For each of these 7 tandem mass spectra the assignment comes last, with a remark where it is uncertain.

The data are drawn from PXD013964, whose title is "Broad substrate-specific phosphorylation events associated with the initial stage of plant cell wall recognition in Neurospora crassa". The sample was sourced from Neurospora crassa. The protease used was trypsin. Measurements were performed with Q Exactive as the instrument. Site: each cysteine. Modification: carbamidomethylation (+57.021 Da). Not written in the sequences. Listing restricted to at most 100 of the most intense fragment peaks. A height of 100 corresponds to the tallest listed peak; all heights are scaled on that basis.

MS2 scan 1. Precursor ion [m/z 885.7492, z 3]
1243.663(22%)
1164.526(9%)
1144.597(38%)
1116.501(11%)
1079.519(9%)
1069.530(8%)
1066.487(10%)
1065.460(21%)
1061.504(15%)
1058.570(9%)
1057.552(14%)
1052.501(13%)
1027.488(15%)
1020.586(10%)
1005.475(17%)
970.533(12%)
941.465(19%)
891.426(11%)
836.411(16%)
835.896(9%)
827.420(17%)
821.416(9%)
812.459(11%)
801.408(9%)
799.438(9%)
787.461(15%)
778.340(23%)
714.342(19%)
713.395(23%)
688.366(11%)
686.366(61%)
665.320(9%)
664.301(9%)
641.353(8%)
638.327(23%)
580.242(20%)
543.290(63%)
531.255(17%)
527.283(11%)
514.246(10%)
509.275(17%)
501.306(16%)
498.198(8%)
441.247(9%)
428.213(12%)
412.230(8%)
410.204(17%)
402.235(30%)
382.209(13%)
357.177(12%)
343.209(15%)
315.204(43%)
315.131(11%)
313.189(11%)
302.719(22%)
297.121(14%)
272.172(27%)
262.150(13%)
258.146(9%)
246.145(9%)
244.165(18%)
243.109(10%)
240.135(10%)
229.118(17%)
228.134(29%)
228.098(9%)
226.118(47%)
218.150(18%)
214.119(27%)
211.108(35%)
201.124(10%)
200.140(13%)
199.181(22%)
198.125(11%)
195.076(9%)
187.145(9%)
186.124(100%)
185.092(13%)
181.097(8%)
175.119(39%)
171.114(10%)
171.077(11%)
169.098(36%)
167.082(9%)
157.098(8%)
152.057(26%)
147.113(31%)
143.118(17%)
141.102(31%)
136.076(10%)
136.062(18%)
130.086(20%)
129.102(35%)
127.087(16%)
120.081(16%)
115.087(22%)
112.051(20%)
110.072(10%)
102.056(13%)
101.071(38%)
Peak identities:
mz,ion
315.204,y3+
101.071,imm(Q)
211.108,b2-H2O+
129.102,y1-H2O+
147.113,y1+
402.235,y4+
778.340,y7+
1065.460,b9+
130.086,y1-NH3+
941.465,y9-CH4SO+
714.342,y7-CH4SO+
218.150,y2+
1005.475,y9+
229.118,b2+
200.140,y2-H2O+
102.056,a1+
357.177,b3+
1116.501,y10-NH3+
891.426,y8+
201.124,a2+
664.301,y6+
1164.526,b10+
1069.530,y10-CH4SO+
Suggested sequence: (ac)-SVQTS(ph)PSKQVTSGIQNLNM(ox)DSPAK (likely) / (ac)-SVQTSPS(ph)KQVTSGIQNLNM(ox)DSPAK (long shot) / (ac)-SVQT(ph)SPSKQVTSGIQNLNM(ox)DSPAK (long shot)
Positional isomers that this scan does not fully resolve.
Measured neutral mass: 2654.226 Da

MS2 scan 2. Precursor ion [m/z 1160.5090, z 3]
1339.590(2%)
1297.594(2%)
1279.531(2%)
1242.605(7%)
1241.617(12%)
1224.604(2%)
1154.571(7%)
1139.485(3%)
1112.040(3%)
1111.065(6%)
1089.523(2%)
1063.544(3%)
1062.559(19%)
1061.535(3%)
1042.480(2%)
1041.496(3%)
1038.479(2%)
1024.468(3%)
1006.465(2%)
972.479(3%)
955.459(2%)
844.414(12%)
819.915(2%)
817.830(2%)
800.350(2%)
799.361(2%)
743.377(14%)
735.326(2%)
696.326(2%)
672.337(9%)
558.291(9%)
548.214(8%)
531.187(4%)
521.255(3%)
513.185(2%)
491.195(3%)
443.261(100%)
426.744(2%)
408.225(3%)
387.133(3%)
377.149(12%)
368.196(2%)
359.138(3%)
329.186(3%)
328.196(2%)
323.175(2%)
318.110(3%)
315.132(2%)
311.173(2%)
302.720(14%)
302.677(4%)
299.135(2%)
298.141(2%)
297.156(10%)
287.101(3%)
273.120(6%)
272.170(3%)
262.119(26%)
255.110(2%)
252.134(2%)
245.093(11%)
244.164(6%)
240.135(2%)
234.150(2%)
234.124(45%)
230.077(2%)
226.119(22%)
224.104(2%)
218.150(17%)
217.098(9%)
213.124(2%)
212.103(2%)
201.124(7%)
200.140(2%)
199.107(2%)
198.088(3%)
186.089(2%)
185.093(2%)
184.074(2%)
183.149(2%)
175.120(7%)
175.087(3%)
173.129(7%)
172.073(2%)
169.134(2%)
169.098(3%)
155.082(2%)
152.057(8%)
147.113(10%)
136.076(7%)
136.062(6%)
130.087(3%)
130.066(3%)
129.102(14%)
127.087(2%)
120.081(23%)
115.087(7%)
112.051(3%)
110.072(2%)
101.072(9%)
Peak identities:
mz,ion
443.261,y4+
234.124,a2+
262.119,b2+
120.081,imm(F)
226.119,internal PQ
218.150,y2+
743.377,y7+
129.102,y1-H2O+
377.149,b3+
844.414,y8+
1241.617,y12-H3PO4+
245.093,b2-NH3+
297.156,internal PQA
147.113,y1+
558.291,y5+
672.337,y6+
101.072,imm(Q)
548.214,b5+
1154.571,y11-H3PO4+
201.124,y2-NH3+
273.120,internal SGQ
531.187,b5-NH3+
329.186,y3-NH3+
972.479,y9+
1041.496,y10-H3PO4+
491.195,b4+
359.138,b3-H2O+
130.087,y1-NH3+
287.101,internal DNG
1139.485,y10+
521.255,y10-H3PO4++
200.140,y2-H2O+
1339.590,y12+
185.093,internal PS
955.459,y9-NH3+
172.073,internal NG
127.087,internal GP-CO
299.135,internal GPSG
255.110,internal SGQ-H2O
186.089,internal GQ
230.077,internal DN
155.082,internal GP
110.072,imm(H)
Suggested sequence: NFDNGPSGSNEGHQNLSGQSISLS(ph)QTANDPQAK (very likely)
PTMs: phosphorylation on S24; Mass error: +0.8 ppm; Bonds covered: 14 of 32; Measured neutral mass: 3478.505 Da

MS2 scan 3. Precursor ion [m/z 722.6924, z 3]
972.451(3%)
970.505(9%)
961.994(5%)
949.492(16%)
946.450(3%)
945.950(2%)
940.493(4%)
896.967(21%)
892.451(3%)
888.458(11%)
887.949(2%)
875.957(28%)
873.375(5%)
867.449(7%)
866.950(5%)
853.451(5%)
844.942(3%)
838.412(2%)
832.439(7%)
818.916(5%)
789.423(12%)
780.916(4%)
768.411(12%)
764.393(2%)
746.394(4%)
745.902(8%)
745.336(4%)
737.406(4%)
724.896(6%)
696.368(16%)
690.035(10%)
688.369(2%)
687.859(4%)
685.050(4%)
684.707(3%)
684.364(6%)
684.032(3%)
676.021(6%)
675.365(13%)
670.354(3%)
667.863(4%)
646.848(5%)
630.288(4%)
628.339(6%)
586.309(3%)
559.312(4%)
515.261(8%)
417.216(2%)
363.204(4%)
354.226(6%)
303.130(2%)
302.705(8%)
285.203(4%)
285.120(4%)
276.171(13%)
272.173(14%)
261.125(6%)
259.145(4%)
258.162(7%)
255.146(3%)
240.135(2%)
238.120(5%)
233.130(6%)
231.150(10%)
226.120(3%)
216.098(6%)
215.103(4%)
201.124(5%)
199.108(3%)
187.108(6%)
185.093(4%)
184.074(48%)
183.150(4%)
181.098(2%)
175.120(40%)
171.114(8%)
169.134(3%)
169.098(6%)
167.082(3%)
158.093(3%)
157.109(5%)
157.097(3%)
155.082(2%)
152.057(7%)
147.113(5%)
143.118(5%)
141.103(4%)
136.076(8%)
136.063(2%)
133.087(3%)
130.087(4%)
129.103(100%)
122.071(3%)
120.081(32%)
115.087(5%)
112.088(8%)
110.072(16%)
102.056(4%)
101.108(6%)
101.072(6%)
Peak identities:
mz,ion
175.120,y1+
120.081,imm(F)
896.967,y17-H3PO4++
696.368,y13-H3PO4++
276.171,b2+
789.423,y15-H3PO4++
888.458,b9+
690.035,p-H3PO4+++
970.505,y18-H3PO4++
112.088,imm(R-NH3)
745.902,y14-H3PO4++
258.162,b2-H2O+
101.072,imm(Q)
628.339,y5-H3PO4+
101.108,a1+
853.451,y16-H3PO4++
157.109,y1-H2O+
667.863,y12-H3PO4++
102.056,imm(E)
259.145,b2-NH3+
285.120,internal SQS-H2O
559.312,y4+
363.204,b3+
946.450,y17++ 13C
226.120,internal PGA
158.093,y1-NH3+
303.130,internal SQS
838.412,y15++
945.950,y17++
Suggested sequence: KFSQSVGPGAVRPES(ph)PMRR (near certain)
PTMs: phosphorylation on S15; Mass error: -0.5 ppm; Bonds covered: 6 of 18; Measured neutral mass: 2165.055 Da

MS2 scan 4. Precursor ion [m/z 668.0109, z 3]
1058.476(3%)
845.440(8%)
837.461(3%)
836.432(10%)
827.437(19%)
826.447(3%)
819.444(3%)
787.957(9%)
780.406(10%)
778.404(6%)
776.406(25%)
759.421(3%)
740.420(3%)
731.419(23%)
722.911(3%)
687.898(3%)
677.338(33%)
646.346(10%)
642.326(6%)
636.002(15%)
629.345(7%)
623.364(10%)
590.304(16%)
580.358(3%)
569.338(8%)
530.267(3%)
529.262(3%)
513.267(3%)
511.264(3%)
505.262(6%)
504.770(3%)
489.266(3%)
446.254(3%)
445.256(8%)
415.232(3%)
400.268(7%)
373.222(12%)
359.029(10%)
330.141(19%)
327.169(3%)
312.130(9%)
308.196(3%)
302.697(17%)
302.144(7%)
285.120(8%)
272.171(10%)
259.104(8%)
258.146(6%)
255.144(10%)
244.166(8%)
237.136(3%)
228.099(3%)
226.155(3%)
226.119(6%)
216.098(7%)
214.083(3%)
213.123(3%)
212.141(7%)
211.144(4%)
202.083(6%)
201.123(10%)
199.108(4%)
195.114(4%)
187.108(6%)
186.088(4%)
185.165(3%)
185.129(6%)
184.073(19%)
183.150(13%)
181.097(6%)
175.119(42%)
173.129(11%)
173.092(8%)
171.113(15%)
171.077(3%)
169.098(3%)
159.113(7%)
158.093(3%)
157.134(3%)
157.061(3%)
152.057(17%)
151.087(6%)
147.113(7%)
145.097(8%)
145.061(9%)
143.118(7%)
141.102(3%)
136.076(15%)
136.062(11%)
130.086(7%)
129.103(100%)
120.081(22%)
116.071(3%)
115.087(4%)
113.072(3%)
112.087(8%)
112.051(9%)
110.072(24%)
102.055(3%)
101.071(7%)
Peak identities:
mz,ion
175.119,y1+
731.419,y13-H3PO4++
330.141,b5+
184.073,b3-H2O+
780.406,y13++
312.130,b5-H2O+
145.061,b2+
787.957,y14-H3PO4++
259.104,b4+
112.087,imm(R-NH3)
101.071,imm(Q)
629.345,y10++
302.144,a5+
400.268,y3+
202.083,b3+
687.898,y12-H3PO4++
158.093,y1-NH3+
580.358,y10-H3PO4++
Suggested sequence: SGGGAISQSPIIPNRS(ph)PKR (very likely)
PTMs: phosphorylation on S16; Mass error: -2.4 ppm; Bonds covered: 8 of 18; Measured neutral mass: 2001.011 Da

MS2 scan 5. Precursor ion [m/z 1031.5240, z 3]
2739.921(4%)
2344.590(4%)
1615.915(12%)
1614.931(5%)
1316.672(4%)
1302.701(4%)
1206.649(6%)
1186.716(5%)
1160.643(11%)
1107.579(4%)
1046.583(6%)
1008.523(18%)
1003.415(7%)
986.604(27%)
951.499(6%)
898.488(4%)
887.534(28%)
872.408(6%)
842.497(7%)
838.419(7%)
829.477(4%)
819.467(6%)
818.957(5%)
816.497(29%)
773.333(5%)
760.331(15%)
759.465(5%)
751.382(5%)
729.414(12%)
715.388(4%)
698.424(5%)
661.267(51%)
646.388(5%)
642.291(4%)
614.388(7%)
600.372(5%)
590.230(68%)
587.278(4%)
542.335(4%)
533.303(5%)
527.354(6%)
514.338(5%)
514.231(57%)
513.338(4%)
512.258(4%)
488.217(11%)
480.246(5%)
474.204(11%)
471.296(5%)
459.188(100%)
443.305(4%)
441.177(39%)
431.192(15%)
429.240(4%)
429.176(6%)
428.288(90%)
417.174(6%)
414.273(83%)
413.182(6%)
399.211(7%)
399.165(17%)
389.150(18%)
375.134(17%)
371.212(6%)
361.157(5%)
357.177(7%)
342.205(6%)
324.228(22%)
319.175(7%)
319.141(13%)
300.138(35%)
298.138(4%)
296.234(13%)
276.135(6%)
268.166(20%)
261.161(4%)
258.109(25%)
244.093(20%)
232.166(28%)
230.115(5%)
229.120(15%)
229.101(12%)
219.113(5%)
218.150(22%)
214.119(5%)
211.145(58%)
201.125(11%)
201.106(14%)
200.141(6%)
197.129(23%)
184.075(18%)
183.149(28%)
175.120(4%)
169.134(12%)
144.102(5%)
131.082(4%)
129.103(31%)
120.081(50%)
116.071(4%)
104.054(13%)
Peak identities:
mz,ion
459.188,b4+
414.273,y4+
590.230,b5+
661.267,b6+
120.081,imm(F)
441.177,b4-H2O+
300.138,internal PMA
129.103,y1-H2O+
324.228,internal PLI
218.150,y2+
268.166,internal PVA
431.192,a4+
760.331,b7+
319.141,internal NGF
104.054,imm(M)
1615.915,y16-H2O+
201.125,y2-NH3+
1003.415,b9+
276.135,internal FAG
200.141,y2-H2O+
471.296,internal PLIF
600.372,y6+
542.335,internal PLIFA
642.291,internal PMAVNE
1302.701,y13+
715.388,y7+
513.338,y5+
Suggested sequence: (pyro)-QYSPMAVNEM(ox)VPLIFAGVNGFLDSVPVAK (very likely)
PTMs: cyclisation to pyroglutamate on the N-terminus and oxidation on M10; Mass error: +3.3 ppm; Bonds covered: 11 of 28; Measured neutral mass: 3091.550 Da

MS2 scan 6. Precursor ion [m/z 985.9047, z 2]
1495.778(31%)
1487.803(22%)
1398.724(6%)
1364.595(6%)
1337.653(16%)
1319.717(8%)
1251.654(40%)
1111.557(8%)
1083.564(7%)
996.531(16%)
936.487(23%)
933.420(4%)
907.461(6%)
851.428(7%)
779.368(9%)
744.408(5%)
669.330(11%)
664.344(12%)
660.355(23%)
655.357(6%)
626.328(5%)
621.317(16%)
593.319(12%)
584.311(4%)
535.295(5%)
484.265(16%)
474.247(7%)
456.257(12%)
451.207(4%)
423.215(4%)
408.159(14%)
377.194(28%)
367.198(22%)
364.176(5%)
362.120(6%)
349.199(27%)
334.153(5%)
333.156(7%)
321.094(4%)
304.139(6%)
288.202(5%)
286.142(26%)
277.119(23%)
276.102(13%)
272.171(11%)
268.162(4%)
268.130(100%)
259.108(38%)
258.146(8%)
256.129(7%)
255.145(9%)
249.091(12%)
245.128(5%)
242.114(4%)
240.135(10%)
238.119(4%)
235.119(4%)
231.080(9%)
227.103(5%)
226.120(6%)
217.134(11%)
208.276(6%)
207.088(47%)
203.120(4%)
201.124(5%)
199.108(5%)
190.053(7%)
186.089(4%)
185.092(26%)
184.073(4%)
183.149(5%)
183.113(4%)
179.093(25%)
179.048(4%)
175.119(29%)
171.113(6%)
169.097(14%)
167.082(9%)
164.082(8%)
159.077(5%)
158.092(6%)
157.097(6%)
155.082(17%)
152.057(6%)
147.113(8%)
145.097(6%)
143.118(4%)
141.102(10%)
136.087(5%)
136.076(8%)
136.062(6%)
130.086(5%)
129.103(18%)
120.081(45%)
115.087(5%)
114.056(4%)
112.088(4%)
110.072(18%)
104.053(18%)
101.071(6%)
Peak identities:
mz,ion
120.081,imm(F)
175.119,y1+
185.092,b2-CH4SO+
104.053,imm(M)
1337.653,y11+
664.344,y5+
249.091,b2+
669.330,y11++
231.080,b2-H2O+
779.368,y6+
1111.557,y9+
907.461,y7+
158.092,y1-NH3+
362.120,b3-H2O+
535.295,y4+
112.088,imm(R-NH3)
Suggested sequence: M(ox)TMSS(ph)PEGFKDENVFR (toss-up) / M(ox)TMS(ph)SPEGFKDENVFR (toss-up) / M(ox)T(ph)MSSPEGFKDENVFR (long shot)
Positional isomers that this scan does not fully resolve.
Measured neutral mass: 1969.795 Da

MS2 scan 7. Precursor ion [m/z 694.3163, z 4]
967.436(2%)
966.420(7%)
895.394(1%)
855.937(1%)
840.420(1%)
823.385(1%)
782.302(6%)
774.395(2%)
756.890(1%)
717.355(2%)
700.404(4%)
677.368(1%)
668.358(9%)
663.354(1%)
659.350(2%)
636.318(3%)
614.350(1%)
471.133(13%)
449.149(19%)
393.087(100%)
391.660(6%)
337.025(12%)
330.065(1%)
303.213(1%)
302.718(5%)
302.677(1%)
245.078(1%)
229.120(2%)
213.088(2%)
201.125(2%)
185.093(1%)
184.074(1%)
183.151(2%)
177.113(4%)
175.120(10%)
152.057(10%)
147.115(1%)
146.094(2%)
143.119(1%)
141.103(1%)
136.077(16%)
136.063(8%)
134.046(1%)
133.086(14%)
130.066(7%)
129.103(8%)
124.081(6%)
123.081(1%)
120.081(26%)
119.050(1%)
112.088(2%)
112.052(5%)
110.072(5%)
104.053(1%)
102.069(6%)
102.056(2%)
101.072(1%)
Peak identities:
mz,ion
136.077,imm(Y)
175.120,y1+
668.358,y12-H3PO4++
966.420,b8+
391.660,b6++
782.302,b6+
110.072,imm(H)
700.404,y6+
774.395,y14-H3PO4++
717.355,y12++
102.056,imm(E)
112.088,imm(R-NH3)
855.937,y15-H3PO4++
895.394,b7+
823.385,y14++
Suggested sequence: RHEDEDLAYPDPERPSS(ph)PSLLDR (likely) / RHEDEDLAYPDPERPS(ph)SPSLLDR (long shot)
Positional isomers that this scan does not fully resolve.
Measured neutral mass: 2773.236 Da